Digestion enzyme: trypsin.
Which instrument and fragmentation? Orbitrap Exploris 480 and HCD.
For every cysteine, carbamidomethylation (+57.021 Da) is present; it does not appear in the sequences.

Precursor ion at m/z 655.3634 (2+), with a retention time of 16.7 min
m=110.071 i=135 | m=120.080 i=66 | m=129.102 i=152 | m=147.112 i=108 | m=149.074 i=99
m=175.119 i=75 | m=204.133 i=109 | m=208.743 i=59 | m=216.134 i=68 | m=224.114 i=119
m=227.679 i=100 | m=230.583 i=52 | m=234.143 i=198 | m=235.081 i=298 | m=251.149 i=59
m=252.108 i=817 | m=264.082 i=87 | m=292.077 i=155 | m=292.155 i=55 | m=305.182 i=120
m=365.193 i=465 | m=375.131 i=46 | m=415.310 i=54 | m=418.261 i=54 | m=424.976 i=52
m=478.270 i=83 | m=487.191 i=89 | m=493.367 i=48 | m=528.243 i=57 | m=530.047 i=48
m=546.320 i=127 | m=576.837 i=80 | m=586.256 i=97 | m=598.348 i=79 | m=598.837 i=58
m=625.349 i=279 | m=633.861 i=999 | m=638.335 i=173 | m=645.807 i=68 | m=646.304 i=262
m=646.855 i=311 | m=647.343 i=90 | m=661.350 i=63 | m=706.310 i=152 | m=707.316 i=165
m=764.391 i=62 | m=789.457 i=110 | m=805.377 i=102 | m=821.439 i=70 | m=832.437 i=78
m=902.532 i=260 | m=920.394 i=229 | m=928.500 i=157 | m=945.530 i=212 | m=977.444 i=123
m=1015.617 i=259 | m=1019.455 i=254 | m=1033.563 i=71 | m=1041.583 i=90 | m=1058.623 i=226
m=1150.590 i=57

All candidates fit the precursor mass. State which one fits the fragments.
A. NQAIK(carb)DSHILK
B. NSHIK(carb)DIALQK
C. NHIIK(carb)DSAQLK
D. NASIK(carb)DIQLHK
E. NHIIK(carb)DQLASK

Option E: NHIIK(carb)DQLASK. In terms of matched b and y ions, the counts are 2 for A, 2 for B, 11 for C, 2 for D and 14 for E.

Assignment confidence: fairly confident
Marked peaks:
* 252.108 = b2
* 365.193 = b3
* 646.855 = parent-NH3 2+
* 235.081 = b2-NH3
* 1058.623 = y9
* 945.530 = y8
* 234.143 = y2
* 928.500 = y8-NH3
* 129.102 = y1-H2O
* 110.071 = imm(H)
* 546.320 = y5
* 305.182 = y3
* 224.114 = a2
* 147.112 = y1
* 1041.583 = y9-NH3
* 478.270 = b4
* 598.348 = y10 2+
* 832.437 = y7
* 216.134 = y2-H2O
* 661.350 = y6
* 764.391 = b6
* 251.149 = internal HI
* 418.261 = y4